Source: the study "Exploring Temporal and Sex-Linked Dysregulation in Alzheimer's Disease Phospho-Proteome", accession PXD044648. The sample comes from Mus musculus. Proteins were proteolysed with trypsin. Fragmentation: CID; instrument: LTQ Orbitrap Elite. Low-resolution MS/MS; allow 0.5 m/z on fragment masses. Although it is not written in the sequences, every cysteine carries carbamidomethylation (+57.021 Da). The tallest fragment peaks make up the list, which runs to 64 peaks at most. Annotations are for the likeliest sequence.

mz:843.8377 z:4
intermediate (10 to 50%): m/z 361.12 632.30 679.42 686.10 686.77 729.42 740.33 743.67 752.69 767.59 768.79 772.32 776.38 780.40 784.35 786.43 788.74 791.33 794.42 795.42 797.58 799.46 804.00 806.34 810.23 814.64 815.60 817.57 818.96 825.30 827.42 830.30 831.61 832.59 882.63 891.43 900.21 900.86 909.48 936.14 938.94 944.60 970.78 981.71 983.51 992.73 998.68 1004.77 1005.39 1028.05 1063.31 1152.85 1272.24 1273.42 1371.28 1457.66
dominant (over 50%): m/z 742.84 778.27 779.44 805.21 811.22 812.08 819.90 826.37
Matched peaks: 361.12: y4, 1371.28: b12, 1063.31: b21²⁺, 772.32: y9-NH3, 1272.24: b11 or b27-H3PO4²⁺, 1457.66: b14-H3PO4 or b31-H3PO4²⁺
Possible peptides:
- ATEEEDS(ph)DEDAVLAPSGVTGAGTGDEGDGQAPGST: 0.45
- AT(ph)EEEDSDEDAVLAPSGVTGAGTGDEGDGQAPGST: 0.15
Positional isomers that this scan does not fully resolve.
Neutral mass: 3371.322 Da